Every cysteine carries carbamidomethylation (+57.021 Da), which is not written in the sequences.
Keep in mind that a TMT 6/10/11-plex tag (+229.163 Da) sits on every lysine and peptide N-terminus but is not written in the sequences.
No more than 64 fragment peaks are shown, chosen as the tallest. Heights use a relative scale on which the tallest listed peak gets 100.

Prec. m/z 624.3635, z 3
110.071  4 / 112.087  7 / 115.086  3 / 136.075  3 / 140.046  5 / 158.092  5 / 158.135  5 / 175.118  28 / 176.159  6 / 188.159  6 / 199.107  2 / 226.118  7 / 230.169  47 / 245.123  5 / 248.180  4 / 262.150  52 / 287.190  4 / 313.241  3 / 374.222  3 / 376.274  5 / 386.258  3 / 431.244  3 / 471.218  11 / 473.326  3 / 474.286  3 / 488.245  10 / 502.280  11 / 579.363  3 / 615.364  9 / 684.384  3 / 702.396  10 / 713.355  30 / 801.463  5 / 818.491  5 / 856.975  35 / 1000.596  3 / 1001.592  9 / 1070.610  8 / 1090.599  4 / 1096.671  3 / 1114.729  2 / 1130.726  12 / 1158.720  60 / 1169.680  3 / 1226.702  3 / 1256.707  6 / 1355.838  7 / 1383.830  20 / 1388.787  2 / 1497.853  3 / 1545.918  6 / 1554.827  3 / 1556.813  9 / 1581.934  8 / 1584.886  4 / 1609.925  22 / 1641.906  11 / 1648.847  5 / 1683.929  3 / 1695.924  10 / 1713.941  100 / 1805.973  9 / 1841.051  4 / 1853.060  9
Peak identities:
y1 175.118
y2 262.150
y4 488.245
y6 713.355
y7 1070.610
y8 1169.680
y9 1256.707
y12 1497.853
y13 1584.886
b1 287.190
b2 374.222
b3 431.244
b4 502.280
b5 615.364
b6 702.396
b7 801.463
b8 1158.720
b10 1383.830
b12 1609.925
y1-NH3 158.092
y2-NH3 245.123
y4-NH3 471.218
b6-H2O 684.384
a4 474.286
a8 1130.726
a10 1355.838
a12 1581.934
internal-PQ 226.118
immonium R-NH3 112.087
intact tag 230.169
Putative IDs:
#1 GSGALSVKPQPESR, 99%
Mods: only the fixed ones
Molecular formula: C75[13C]8H141N21[15N]2O25
Monoisotopic mass: 1870.0678 Da
Precursor error: +0.5 ppm
Bond coverage: 11 of 13
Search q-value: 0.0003
Protein match: Cullin-5 (NEMVEDRAFT_v1g244232, A7SC24)
Precursor neutral mass: 1870.069 Da
Residues whose order the peaks leave open: P9-Q10, P11-E12

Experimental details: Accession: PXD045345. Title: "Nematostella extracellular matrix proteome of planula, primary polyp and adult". Biological source: Nematostella vectensis. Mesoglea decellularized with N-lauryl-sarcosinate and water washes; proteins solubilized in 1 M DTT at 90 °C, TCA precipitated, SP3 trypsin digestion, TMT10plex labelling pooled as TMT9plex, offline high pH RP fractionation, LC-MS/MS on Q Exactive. Sample conditions: material: decellularized mesoglea (extracellular matrix). Digestion enzyme: trypsin. Spectra from Q Exactive.